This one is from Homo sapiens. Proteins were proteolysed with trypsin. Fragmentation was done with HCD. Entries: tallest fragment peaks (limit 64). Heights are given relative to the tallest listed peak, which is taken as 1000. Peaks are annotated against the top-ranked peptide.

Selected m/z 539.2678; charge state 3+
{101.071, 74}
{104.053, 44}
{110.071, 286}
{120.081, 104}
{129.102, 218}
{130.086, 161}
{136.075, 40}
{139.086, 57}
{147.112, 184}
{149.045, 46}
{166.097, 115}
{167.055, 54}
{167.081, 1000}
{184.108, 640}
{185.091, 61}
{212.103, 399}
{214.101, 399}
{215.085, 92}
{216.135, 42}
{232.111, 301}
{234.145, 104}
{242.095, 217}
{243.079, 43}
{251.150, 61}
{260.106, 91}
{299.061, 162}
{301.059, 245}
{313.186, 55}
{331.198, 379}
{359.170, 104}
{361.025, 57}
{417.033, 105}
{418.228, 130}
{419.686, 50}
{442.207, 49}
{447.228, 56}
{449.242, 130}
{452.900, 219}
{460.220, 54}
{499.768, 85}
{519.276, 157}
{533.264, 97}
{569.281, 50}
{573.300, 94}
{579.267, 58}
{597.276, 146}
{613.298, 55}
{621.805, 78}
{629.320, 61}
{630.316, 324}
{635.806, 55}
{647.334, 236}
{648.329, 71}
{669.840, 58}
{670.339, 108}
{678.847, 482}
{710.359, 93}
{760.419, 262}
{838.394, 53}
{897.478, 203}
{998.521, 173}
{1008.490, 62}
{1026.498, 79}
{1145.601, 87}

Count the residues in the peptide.
Peptide length = 14 residues.

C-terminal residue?
K, that is, lysine.

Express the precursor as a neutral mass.
That works out to 1614.782 Da: (m/z − 1.00728) × 3.

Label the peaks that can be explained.
147.112 y1 | 234.145 y2 | 331.198 y3 | 418.228 y4 | 519.276 y5 | 647.334 y6 | 760.419 y7 | 897.478 y8 | 449.242 y8++ | 998.521 y9 | 499.768 y9++ | 1145.601 y10 | 573.300 y10++ | 630.316 y11++ | 678.847 y12++ | 452.900 y12+++ | 260.106 b2 | 129.102 y1-H2O | 130.086 y1-NH3 | 216.135 y2-H2O | 313.186 y3-H2O | 629.320 y6-H2O | 621.805 y11-NH3++ | 669.840 y12-H2O++ | 670.339 y12-NH3++ | 242.095 b2-H2O | 243.079 b2-NH3 | 419.686 b7-H2O++ | 101.071 a1 | 232.111 a2 | 533.264 parent-H2O+++ | 167.081 internal SP-H2O | 184.108 internal PN-CO | 185.091 internal SP | 212.103 internal PN | 251.150 internal HI | 359.170 internal PNF | 460.220 internal PNFT | 597.276 internal PNFTH | 710.359 internal PNFTHI | 104.053 immonium M | 110.071 immonium H | 120.081 immonium F

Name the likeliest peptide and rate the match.
QMPNFTHIQTSPSK [very strong, 99%]